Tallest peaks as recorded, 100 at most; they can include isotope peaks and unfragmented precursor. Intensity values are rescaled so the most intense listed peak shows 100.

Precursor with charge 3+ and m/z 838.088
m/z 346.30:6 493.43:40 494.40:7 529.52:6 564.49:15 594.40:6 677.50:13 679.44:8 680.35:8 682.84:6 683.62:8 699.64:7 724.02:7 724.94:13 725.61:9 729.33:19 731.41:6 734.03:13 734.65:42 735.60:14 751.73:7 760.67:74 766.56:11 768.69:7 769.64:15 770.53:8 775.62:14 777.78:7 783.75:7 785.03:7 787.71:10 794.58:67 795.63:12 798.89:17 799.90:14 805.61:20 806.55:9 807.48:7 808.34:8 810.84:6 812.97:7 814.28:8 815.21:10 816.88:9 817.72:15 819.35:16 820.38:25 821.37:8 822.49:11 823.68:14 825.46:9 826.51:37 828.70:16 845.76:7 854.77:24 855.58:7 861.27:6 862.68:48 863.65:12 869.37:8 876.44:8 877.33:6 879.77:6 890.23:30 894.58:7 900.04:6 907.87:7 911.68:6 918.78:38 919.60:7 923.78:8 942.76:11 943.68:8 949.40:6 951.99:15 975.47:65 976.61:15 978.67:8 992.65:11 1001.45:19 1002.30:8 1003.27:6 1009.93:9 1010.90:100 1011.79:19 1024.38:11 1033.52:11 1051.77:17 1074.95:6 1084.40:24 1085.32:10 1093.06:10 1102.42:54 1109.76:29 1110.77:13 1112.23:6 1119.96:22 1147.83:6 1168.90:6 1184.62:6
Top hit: EGNFYGGN[+0.9840]GIVGAQTALGAGLAFAQK
Estimated confidence: 0.85
Runners-up: other, probability 0.15
Modified residues: deamidation on N8
Chemical formula: C112H170N30O36
Explained intensity: 49%
Bonds covered: 14 of 25
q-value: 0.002
Fragment assignments: 346.30: y3; 493.43: y4; 564.49: y5; 677.50: y6; 734.65: y7; 805.61: y8; 862.68: y9; 1147.83: y12; 951.99: y21(2+); 1033.52: y22(2+); 1109.76: b11; 683.62: b14(2+); 734.03: b15(2+); 769.64: b16(2+); 854.77: b18(2+); 890.23: b19(2+); 918.78: b20(2+); 1010.90: b22(2+); 1084.40: b23(2+); 1119.96: b24(2+); 787.71: y8-H2O; 594.40: b5-NH3; 822.49: b8-H2O; 992.65: b10-H2O; 760.67: b16-H2O(2+); 975.47: b21(2+) or y10; 494.40: y4+i; 735.60: y7+i; 806.55: y8+i; 863.65: y9+i; 1110.77: b11+i

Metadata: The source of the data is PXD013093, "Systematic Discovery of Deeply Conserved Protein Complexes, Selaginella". Source species: Selaginella moellendorffii. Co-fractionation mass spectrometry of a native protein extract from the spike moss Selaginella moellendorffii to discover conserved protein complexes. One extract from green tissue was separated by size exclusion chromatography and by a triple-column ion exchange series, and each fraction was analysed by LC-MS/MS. Sample details: run type: fraction series; material: green tissue; extract: native protein extract, size exclusion chromatography; fraction: SEC fraction 04. Proteins were proteolysed with trypsin. Run on Orbitrap Fusion Lumos. Fragment masses are of low resolution, good to about 0.5 m/z.